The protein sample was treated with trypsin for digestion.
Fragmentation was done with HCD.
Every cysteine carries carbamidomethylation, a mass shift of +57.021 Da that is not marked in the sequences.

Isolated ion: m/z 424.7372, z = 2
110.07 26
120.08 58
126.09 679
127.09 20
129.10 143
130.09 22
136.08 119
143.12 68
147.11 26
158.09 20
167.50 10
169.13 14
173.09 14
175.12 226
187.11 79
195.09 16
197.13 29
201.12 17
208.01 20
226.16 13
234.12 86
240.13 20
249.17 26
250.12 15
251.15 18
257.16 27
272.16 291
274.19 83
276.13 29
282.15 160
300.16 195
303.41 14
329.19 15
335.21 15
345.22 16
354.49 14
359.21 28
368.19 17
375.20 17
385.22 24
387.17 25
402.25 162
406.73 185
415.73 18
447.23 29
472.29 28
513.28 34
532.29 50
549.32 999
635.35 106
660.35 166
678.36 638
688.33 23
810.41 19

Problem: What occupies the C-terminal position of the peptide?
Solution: Arginine (R)

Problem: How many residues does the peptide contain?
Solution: Residue count: 6.

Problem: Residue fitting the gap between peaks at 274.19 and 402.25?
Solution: The residue mass of glutamine (Q) is 128.06, which matches the gap of 128.06.

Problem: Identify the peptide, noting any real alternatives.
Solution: (ac)-KEFQVR
Confidence: 0.99

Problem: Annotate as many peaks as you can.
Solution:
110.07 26 ?
120.08 58 F immonium
126.09 679 ?
127.09 20 ?
129.10 143 ?
130.09 22 ?
136.08 119 ?
143.12 68 a_1
147.11 26 ?
158.09 20 y_1-17
167.50 10 ?
169.13 14 ?
173.09 14 ?
175.12 226 y_1
187.11 79 ?
195.09 16 ?
197.13 29 ?
201.12 17 ?
208.01 20 ?
226.16 13 ?
234.12 86 ?
240.13 20 ?
249.17 26 ?
250.12 15 ?
251.15 18 ?
257.16 27 y_2-17
272.16 291 a_2
274.19 83 y_2
276.13 29 internal-FQ
282.15 160 b_2-18
300.16 195 b_2
303.41 14 ?
329.19 15 ?
335.21 15 ?
345.22 16 ?
354.49 14 ?
359.21 28 ?
368.19 17 ?
375.20 17 internal-FQV
385.22 24 y_3-17
387.17 25 ?
402.25 162 y_3
406.73 185 ?
415.73 18 p-18(2+)
447.23 29 b_3
472.29 28 ?
513.28 34 ?
532.29 50 y_4-17
549.32 999 y_4
635.35 106 ?
660.35 166 y_5-18
678.36 638 y_5
688.33 23 ?
810.41 19 ?

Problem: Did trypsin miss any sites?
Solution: 1, namely after K1.

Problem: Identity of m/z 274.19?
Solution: m/z 274.19 is y_2: the last 2 residues (VR), charge 1+.

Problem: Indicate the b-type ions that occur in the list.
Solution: b2 and b3.